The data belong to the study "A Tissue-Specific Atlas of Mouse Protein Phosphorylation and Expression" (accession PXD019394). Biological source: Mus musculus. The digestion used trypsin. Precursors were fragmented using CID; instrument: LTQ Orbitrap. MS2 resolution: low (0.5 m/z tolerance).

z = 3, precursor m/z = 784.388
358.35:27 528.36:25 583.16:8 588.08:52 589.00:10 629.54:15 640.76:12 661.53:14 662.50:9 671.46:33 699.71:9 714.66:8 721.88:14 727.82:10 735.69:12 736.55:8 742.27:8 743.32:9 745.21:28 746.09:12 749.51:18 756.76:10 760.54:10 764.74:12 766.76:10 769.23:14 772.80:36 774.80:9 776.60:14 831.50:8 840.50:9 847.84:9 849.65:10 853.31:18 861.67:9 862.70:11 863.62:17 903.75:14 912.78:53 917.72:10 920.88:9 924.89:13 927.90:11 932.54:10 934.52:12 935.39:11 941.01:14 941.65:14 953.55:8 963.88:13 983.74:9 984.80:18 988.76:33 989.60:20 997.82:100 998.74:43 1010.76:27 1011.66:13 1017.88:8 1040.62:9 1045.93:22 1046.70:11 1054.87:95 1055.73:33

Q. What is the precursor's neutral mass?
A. Mass (neutral) 2350.142 Da, computed as (m/z − 1.00728) × 3.

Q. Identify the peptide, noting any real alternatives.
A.
- GTWSHITEQIGMFSFTGLNPK | very high

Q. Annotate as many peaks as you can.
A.
y3	358.35
y5	528.36
y6	629.54
b12++	671.46
b13++	745.21
y7	776.60
y8	863.62
b16++	912.78
b17++	941.01
b18-H2O++	988.76
b18++	997.82
y9	1010.76
y9 isotope	1011.66
b9	1040.62
b19++	1054.87